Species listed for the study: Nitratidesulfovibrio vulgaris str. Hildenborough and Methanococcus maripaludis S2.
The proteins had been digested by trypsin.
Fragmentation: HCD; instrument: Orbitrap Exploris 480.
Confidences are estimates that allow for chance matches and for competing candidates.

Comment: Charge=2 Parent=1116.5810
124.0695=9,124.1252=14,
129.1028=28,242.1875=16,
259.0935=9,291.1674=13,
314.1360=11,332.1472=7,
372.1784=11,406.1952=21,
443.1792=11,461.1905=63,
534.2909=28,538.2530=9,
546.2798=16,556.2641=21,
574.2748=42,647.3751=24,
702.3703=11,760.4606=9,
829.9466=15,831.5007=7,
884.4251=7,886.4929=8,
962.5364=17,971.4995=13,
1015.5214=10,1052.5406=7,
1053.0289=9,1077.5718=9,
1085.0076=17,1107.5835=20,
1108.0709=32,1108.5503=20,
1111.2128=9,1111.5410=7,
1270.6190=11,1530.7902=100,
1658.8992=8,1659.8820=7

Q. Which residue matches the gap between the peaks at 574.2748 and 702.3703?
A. The spacing of 128.0955 matches lysine (K), whose residue mass is 128.0950.

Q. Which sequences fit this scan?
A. TTEELKPENIDMAIIKDSGK - secure

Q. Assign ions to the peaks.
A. y3 (291.1674), y4 (406.1952), y5 (534.2909), y6 (647.3751), y7 (760.4606), y8 (831.5007), y9 (962.5364), y10 (1077.5718), y14 (1530.7902), y15 (1658.8992), y15^2+ (829.9466), y16^2+ (886.4929), b3 (332.1472), b4 (461.1905), b5 (574.2748), b6 (702.3703), b11 (1270.6190), b17^2+ (971.4995), y1-18 (129.1028), b3-18 (314.1360), b4-18 (443.1792), b5-18 (556.2641), a5 (546.2798), precursor-18^2+ (1107.5835), precursor-17^2+ (1108.0709), LK internal (242.1875), EE internal (259.0935), EEL internal (372.1784)

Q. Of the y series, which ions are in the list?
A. y3, y4, y5, y6, y7, y8, y9, y10, y14, y15 and y16.